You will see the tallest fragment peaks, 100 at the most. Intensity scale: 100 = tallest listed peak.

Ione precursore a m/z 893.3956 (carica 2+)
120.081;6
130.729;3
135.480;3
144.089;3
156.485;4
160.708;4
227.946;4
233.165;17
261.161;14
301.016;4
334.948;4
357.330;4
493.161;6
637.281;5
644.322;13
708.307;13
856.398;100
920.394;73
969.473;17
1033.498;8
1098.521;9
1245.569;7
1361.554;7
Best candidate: LFTDM[Oxidation]ELPDAWEM[Oxidation]R
Estimated probability: 90%
Next best: none
Modified residues: oxidation on M5 and oxidation on M13
Calculated mass: 1784.7750 Da
Intensity explained: 79%
Bond coverage: 4 of 13
Precursor neutral mass: 1784.777 Da
Residues whose order the peaks leave open: L1-F2, T3-L7, P8-D9, W11-R14
What each peak is:
- 856.398: y7-CH4SO+
- 920.394: y7+
- 969.473: y8-CH4SO+
- 233.165: a2+
- 261.161: b2+
- 708.307: y5+
- 1098.521: y9-CH4SO+
- 120.081: imm F
- 493.161: int(TDM[Oxidation]E)
- 637.281: y4+

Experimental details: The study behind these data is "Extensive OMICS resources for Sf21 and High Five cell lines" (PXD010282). Organisms in this study: Spodoptera frugiperda and Trichoplusia ni. Sample details: strain: High Five; material: cells; extract: tryptic peptides, high pH reversed-phase prefractionated; method: MaxQuant Andromeda peak list, HCD FTMS. Proteolytic enzyme: trypsin. Multiply charged fragments may be listed at their singly charged m/z, since the data were charge-deconvoluted.